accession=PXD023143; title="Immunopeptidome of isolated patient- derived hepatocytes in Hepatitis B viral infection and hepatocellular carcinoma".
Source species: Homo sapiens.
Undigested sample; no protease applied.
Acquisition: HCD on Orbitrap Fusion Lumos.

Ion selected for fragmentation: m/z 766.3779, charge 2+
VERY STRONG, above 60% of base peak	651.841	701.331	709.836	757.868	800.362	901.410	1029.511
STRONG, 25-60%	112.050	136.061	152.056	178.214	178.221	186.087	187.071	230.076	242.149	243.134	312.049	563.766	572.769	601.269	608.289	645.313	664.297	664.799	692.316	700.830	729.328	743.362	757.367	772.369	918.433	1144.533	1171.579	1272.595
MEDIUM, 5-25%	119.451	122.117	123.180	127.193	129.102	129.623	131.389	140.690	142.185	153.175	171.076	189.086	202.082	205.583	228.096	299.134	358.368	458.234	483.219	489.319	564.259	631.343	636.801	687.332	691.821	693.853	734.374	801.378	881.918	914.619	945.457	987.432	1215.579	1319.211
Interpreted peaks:
  631.34 y6
  651.84 y12^2
  230.08 b2
  601.27 b5
  729.33 b6
  800.36 b7
  901.41 b8
  1029.51 b9
  1144.53 b10
  572.77 b10^2
  1215.58 b11
  608.29 b11^2
  1272.60 b12
  636.80 b12^2
  700.83 b13^2
  242.15 y2-18
  243.13 y2-17
  563.77 b10-18^2
  564.26 b10-17^2
  691.82 b13-18^2
  692.32 b13-17^2
  202.08 a2
  701.33 a6
  772.37 a7
  757.37 precursor-18^2
  757.87 precursor-17^2
  186.09 internal-GQ
  187.07 internal-DA
Sequences that fit:
  NDSQRQATKDAGQI (confidence 99%)
Mods: none
Monoisotopic mass: 1530.7386 Da
Error: +1.7 ppm
Explained intensity: 54%
Cleavages seen: 10 of 13
Protein match: Stress-70 protein, mitochondrial (HSPA9, P38646)
Precursor neutral mass: 1530.741 Da